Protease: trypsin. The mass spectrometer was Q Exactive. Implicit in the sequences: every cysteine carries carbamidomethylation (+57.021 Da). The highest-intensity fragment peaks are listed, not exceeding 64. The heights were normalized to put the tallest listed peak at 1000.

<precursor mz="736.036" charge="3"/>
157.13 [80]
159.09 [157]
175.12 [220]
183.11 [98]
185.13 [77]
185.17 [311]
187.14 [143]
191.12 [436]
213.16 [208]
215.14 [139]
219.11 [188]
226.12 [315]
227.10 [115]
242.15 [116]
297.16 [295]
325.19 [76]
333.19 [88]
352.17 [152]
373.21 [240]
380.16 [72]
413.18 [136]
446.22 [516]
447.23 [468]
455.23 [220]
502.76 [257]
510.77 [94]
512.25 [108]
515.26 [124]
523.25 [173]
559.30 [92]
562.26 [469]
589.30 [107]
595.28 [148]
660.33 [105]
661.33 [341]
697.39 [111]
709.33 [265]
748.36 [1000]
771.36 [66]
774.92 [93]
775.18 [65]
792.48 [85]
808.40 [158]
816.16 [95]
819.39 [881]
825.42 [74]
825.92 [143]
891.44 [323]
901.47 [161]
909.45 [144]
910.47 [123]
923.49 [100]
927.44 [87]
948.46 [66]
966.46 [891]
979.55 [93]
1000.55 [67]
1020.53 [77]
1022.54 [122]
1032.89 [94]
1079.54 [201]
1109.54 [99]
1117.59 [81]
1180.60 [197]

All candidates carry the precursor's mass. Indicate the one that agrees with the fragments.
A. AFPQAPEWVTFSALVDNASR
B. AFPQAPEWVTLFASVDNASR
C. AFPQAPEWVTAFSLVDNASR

AFPQAPEWVTLFASVDNASR, listed as B. Matched ions (b and y): 10 for A, 13 for B and 10 for C.

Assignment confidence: near certain
Matched peaks: {"immonium W": 159.09, "y1": 175.12, "TL-CO internal": 187.14, "a2": 191.12, "TL internal": 215.14, "b2": 219.11, "PE internal": 227.10, "PQA internal": 297.16, "y3": 333.19, "PEW internal": 413.18, "y4": 447.23, "PEWV internal": 512.25, "b5": 515.26, "PQAPE internal": 523.25, "y5": 562.26, "b6-NH3": 595.28, "y6": 661.33, "PQAPEW internal": 709.33, "y7": 748.36, "y8": 819.39, "b8": 927.44, "y9-H2O": 948.46, "y9": 966.46, "y10": 1079.54, "b10-H2O": 1109.54, "y11": 1180.60}
Probably mixed in: QPDILILEGLNVLQAGAQEGK, charge 3, m/z 736.07; its peaks: b2 226.12, y6 589.30, y7 660.33, y9 901.47, b9 979.55, y10 1000.55